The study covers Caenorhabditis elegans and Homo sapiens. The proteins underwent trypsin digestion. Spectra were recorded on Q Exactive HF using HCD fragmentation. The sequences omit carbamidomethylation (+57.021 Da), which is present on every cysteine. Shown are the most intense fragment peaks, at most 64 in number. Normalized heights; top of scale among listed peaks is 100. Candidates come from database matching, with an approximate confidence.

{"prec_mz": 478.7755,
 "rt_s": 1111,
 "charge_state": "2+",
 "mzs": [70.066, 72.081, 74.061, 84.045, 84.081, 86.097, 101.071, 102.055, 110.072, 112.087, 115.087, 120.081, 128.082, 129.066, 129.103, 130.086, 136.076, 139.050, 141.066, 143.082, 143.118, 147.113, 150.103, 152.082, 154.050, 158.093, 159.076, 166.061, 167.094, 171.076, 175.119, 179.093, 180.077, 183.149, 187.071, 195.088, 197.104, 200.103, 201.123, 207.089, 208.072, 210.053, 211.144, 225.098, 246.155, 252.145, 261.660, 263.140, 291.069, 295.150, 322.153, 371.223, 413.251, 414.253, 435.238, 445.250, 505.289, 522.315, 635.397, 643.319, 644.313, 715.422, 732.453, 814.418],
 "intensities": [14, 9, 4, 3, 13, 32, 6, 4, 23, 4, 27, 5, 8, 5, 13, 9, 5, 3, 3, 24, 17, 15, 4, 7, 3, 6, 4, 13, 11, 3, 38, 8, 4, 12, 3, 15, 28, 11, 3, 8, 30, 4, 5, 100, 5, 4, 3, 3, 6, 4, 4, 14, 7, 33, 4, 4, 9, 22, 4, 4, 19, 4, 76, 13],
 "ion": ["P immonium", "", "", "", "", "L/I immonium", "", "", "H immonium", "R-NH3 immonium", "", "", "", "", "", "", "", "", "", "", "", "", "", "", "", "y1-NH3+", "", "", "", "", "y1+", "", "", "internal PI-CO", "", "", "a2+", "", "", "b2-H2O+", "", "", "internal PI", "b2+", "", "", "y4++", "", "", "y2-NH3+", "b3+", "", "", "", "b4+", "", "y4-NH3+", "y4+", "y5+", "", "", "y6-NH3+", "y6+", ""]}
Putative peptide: SHPIPIHR
Confidence: good
Modifications: none
Formula: C43H69N15O10
Monoisotopic mass: 955.5352 Da
Error: +1.3 ppm
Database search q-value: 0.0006
Protein: LITAF domain-containing protein (CELE_Y87G2A.19, Q56VY4)
Position in protein: 6-13
Precursor neutral mass: 955.536 Da
Residues the ladder does not order: S1-H2, P5-H7